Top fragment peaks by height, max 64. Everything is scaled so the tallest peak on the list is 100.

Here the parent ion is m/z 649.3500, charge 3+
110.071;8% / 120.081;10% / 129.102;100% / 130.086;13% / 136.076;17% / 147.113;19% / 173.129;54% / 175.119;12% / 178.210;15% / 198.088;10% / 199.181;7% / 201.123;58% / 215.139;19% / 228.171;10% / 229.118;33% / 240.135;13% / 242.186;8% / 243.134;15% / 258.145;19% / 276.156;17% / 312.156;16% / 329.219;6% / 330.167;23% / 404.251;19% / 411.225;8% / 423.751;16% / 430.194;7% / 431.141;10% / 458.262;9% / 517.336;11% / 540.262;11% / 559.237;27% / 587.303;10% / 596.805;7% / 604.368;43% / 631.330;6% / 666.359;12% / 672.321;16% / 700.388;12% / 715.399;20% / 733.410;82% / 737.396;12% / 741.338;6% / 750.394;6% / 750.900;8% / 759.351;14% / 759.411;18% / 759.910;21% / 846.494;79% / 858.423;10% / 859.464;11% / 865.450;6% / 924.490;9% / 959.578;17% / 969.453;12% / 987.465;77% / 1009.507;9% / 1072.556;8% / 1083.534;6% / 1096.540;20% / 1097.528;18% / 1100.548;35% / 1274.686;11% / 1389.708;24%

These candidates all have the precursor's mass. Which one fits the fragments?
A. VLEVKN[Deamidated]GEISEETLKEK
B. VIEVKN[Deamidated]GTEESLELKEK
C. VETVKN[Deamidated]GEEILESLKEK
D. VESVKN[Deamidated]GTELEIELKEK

VETVKN[Deamidated]GEEILESLKEK (C). Matching the b and y ions to the spectrum gives 4 for A, 7 for B, 18 for C and 6 for D.

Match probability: 0.99
Interpreted peaks: 129.102 is y1-H2O, 130.086 is y1-NH3, 147.113 is y1, 201.123 is a2, 215.139 is int EI-CO, 228.171 is int VK, 229.118 is b2, 242.186 is int LK, 243.134 is int EI, 258.145 is y2-H2O, 276.156 is y2, 312.156 is b3-H2O, 329.219 is int TVK, 330.167 is b3, 404.251 is y3, 411.225 is b4-H2O, 423.751 is y7^2, 430.194 is int KN[Deamidated]GE, 431.141 is int N[Deamidated]GEE, 458.262 is int ETVK, 517.336 is y4, 604.368 is y5, 715.399 is y6-H2O, 733.410 is y6, 750.900 is y13-NH3^2, 759.411 is y13^2, 759.910 is y13^2+i, 846.494 is y7, 858.423 is b8, 859.464 is y15^2, 959.578 is y8, 969.453 is b9-H2O, 987.465 is b9, 1072.556 is a10, 1100.548 is b10, 1274.686 is y11, 1389.708 is y12